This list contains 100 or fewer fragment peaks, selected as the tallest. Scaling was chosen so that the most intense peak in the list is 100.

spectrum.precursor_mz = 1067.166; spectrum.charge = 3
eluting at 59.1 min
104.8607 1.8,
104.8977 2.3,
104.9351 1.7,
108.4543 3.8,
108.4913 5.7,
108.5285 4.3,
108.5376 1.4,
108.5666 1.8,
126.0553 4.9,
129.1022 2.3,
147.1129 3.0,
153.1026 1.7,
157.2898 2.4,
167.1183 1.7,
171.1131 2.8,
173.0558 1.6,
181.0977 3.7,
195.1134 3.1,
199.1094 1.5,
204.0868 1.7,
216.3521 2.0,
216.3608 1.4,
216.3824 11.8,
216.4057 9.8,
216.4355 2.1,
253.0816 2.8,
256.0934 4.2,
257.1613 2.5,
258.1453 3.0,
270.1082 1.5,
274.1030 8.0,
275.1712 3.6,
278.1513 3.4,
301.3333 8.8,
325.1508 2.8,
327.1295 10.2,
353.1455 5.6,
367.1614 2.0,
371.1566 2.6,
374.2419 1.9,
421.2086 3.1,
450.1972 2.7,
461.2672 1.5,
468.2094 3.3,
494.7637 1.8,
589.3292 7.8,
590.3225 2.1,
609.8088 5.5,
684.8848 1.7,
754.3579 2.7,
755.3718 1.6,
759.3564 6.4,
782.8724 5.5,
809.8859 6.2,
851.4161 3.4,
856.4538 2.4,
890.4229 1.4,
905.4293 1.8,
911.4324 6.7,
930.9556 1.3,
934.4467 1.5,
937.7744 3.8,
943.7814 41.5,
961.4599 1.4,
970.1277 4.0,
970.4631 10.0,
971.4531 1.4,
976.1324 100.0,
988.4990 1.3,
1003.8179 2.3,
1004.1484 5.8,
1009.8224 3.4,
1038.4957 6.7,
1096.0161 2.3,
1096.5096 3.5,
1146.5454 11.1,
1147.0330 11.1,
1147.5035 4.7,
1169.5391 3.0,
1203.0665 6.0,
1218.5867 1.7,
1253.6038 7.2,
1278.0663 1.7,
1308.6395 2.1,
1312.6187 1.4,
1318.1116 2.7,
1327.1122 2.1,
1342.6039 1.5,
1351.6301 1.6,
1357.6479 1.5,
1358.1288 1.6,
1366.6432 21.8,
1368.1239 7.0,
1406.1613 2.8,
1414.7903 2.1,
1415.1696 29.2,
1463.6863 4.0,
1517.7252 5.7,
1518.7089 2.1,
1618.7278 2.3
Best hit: GDTPPPETITDTNLETPSDTERQDQSVQK (confidence 99%)
Modifications: none | Formula: C131H211N37O56 | Explained intensity: 55% | Bonds covered: 20 of 28 | From protein: Capping protein inhibiting regulator of actin like (Cracdl, E9Q3M9) | Residues: 658-686 | Measured neutral mass: 3198.476 Da
Peaks accounted for: 147.11 (y1 +K), 275.17 (y2 +Q), 374.24 (y3 +V), 461.27 (y4 +S), 589.33 (y5 +Q), 988.50 (y8 +RQD), 494.76 (y8++), 1218.59 (y10 +TE), 609.81 (y10++), 1517.73 (y13 +PSD), 759.36 (y13++), 809.89 (y14++ +T), 930.96 (y16++ +LE), 1038.50 (y18++ +TN), 1096.02 (y19++ +D), 1146.55 (y20++ +T), 1203.07 (y21++ +I), 1253.60 (y22++ +T), 1318.11 (y23++ +E), 1366.64 (y24++ +P), 1415.17 (y25++ +P), 1463.69 (y26++ +P), 976.13 (y26+++), 1009.82 (y27+++ +T), 173.06 (b2 +GD), 274.10 (b3 +T), 371.16 (b4 +P), 468.21 (b5 +P), 129.10 (y1-H2O), 257.16 (y2-H2O), 258.15 (y2-NH3), 1357.65 (y24-H2O++), 1358.13 (y24-NH3++), 1406.16 (y25-H2O++), 256.09 (b3-H2O), 353.15 (b4-H2O), 450.20 (b5-H2O), 890.42 (b9-H2O), 1518.71 (b28-NH3++), 421.21 (internal PPPE), 1096.51 (y19++ M+1)

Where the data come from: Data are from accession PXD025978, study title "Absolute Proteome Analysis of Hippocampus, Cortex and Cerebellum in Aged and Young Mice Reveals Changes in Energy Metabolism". The biological source of the sample is Mus musculus. Sample details: strain: C57BL/10J; extract: SDS lysate, MED FASP LysC and trypsin digest. The protease used was trypsin. MS2 spectra: HCD, acquired on Q Exactive HF.